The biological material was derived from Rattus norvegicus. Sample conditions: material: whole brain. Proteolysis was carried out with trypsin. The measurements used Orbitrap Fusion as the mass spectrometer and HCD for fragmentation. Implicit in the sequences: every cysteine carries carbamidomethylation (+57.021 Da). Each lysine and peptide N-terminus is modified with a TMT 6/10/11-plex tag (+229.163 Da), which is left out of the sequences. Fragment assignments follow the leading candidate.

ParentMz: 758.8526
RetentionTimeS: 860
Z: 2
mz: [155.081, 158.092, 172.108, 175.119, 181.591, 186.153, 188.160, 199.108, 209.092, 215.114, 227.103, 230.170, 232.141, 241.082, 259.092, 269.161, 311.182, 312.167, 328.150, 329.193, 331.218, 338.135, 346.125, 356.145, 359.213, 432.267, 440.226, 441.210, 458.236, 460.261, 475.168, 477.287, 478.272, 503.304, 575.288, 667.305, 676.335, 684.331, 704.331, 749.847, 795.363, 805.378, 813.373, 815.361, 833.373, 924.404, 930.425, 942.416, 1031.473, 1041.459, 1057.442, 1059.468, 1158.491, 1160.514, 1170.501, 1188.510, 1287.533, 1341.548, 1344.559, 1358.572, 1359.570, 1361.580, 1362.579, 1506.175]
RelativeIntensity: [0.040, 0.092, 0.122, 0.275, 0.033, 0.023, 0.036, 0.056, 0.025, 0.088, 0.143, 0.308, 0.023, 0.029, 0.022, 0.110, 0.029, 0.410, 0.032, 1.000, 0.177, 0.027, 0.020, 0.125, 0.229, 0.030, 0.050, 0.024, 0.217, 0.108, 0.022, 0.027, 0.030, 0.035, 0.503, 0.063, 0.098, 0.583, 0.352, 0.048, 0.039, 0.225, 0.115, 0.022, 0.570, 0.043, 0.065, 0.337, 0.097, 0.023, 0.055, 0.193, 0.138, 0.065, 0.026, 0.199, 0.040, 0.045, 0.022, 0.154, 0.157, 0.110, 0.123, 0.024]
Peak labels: 155.081: internal-PG; 158.092: y1-NH3; 175.119: y1; 199.108: internal-EP-CO; 209.092: internal-EP-H2O; 215.114: y2-NH3; 227.103: internal-EP; 230.170: cleaved tag; 232.141: y2; 241.082: internal-EE-H2O; 259.092: internal-EE; 311.182: y3-H2O; 312.167: y3-NH3; 329.193: y3; 331.218: a1; 338.135: internal-EEP-H2O; 346.125: internal-TDE; 356.145: internal-EEP; 359.213: b1; 432.267: a2; 440.226: y4-H2O; 441.210: y4-NH3; 458.236: y4; 460.261: b2; 475.168: internal-TDEE; 575.288: b3; 667.305: y6-NH3; 676.335: a4; 684.331: y6; 704.331: b4; 749.847: precursor-H2O++; 795.363: y7-H2O; 805.378: a5; 813.373: y7; 815.361: b5-H2O; 833.373: b5; 924.404: y8-H2O; 930.425: b6; 942.416: y8; 1031.473: a7; 1041.459: b7-H2O; 1057.442: y9; 1059.468: b7; 1158.491: y10; 1160.514: a8; 1170.501: b8-H2O; 1188.510: b8
Rank 1: ETDEEPEEPGR
Reliability: 99%
Lower-ranked matches: none
PTMs: only the fixed ones
Monoisotopic mass: 1515.6892 Da
Mass error: +1.0 ppm
Bonds covered: 10 of 10
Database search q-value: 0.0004
Taxon: Rattus norvegicus
Neutral mass: 1515.691 Da
Order not fixed by the main ion series: none